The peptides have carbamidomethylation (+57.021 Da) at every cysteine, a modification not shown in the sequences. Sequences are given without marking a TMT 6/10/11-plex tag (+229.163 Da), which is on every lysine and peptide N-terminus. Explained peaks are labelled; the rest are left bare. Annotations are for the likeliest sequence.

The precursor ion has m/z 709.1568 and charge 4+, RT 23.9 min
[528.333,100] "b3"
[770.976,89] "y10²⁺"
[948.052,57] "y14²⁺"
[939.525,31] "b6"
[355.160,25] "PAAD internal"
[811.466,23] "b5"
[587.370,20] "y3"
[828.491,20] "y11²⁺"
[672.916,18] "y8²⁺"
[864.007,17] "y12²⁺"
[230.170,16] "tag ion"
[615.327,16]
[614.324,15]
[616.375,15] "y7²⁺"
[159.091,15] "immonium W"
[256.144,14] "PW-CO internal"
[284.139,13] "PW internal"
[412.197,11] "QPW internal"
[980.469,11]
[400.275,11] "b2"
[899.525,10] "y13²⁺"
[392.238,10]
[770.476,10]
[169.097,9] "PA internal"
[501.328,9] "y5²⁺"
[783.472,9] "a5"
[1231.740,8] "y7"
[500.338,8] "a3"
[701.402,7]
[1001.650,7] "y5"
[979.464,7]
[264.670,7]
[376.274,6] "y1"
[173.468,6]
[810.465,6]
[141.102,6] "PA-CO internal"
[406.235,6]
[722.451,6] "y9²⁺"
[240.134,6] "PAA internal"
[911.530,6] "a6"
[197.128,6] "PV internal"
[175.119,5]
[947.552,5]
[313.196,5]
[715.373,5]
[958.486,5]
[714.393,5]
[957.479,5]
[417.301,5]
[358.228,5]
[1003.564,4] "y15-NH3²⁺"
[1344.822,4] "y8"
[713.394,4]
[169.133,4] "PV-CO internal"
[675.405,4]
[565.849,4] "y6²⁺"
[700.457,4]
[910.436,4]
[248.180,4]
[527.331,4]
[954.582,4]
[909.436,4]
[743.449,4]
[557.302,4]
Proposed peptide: GLQPWQPAADPVITEGKPNK - secure, 99%
Bond coverage: 15 of 19
Protein match: Uncharacterized protein (CTHT_0034160, G0S647)
Residues: 233-252
Species: Chaetomium thermophilum
Probably co-isolated: NFEGGSSAWDQVGPGIDR, 3+, precursor 707.68. Ions: 175.119 -> y1, 557.302 -> y5, 614.324 -> y6, 713.394 -> y7, 979.464 -> b8

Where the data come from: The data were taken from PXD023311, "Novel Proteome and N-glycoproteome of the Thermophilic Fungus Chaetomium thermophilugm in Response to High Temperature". In terms of species, the sample is from Thermochaetoides thermophila. Sample conditions: strain: CGMCC 3.17990; material: mycelium; medium: CCM medium; time: 3 days growth; temperature: 30, 50 and 55 °C mixed in one TMT set; fraction: 11. Digested with trypsin. These are HCD spectra acquired on Q Exactive Plus.